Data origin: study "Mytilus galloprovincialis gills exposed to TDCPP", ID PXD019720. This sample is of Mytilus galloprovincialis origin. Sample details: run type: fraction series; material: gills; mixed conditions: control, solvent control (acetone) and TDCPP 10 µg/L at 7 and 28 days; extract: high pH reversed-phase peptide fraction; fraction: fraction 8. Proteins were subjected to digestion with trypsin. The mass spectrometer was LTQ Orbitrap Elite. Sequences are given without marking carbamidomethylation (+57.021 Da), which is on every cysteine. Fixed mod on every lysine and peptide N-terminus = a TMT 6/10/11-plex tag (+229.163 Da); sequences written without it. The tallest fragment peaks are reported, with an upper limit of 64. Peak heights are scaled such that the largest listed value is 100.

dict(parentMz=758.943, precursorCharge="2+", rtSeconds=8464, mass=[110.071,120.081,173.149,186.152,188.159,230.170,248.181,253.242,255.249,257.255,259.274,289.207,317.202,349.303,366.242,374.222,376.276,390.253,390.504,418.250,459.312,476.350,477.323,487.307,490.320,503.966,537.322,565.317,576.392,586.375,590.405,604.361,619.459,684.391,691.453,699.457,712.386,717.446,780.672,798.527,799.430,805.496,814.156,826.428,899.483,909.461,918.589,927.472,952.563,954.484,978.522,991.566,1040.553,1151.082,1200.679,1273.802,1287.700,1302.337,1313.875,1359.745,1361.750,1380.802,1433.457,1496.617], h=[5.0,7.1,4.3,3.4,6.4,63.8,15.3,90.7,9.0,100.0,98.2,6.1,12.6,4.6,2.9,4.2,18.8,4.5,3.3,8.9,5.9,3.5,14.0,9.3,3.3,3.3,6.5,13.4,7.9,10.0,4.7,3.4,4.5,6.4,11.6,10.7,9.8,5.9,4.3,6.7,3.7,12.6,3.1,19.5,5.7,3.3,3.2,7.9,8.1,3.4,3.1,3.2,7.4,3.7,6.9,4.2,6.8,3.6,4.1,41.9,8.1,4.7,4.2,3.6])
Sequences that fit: {"STFFNTLTK": "confident, 99%"}
Mods: only the fixed ones
Calculated monoisotopic mass: 1515.8703 Da
Matched intensity: 34%
Bonds covered: 8 of 8
Protein: Obg-like ATPase 1 (MGAL_10B076908, A0A8B6FBK7)
Precursor neutral mass: 1515.871 Da
Order not shown by the fragments: none
What each peak is:
376.28  y1
477.32  y2
590.41  y3
691.45  y4
805.50  y5
952.56  y6
1200.68  y8
317.20  b1
418.25  b2
565.32  b3
712.39  b4
826.43  b5
927.47  b6
1040.55  b7
459.31  y2-H2O
909.46  b6-H2O
289.21  a1
390.25  a2
537.32  a3
684.39  a4
899.48  a6
120.08  F immonium
230.17  whole tag